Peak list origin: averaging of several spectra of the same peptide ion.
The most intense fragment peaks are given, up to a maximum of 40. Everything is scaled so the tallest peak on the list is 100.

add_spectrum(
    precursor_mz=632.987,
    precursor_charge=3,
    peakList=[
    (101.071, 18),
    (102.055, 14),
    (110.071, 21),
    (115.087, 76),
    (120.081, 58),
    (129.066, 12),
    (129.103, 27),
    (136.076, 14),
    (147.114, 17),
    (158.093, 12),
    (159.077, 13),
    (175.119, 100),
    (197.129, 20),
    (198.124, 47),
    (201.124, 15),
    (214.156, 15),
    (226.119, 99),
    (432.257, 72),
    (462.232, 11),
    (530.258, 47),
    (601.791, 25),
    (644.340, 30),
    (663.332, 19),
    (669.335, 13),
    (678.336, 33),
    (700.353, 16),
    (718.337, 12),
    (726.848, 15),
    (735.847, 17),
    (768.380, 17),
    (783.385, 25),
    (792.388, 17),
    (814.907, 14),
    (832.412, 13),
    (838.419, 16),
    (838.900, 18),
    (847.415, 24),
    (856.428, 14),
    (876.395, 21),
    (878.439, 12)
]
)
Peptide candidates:
* PQIDTLVFSITPDASVR, carrying a potassium ion in place of a proton (+37.956 Da) at an undetermined site (90%)
Protein match: Dipeptide-binding protein (dppA, P23847) | Position in protein: 237-253 | Organism: Escherichia coli
Annotation: 101.071 [imm Q]; 120.081 [imm F]; 158.093 [y1-NH3]; 159.077 [int AS]; 175.119 [y1]; 198.124 [a2]; 201.124 [int SI]; 226.119 [b2]; 432.257 [y4]; 530.258 [y5-NH3]; 644.340 [y6]

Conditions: The specimen is from Escherichia coli. Precursor fragmentation: HCD.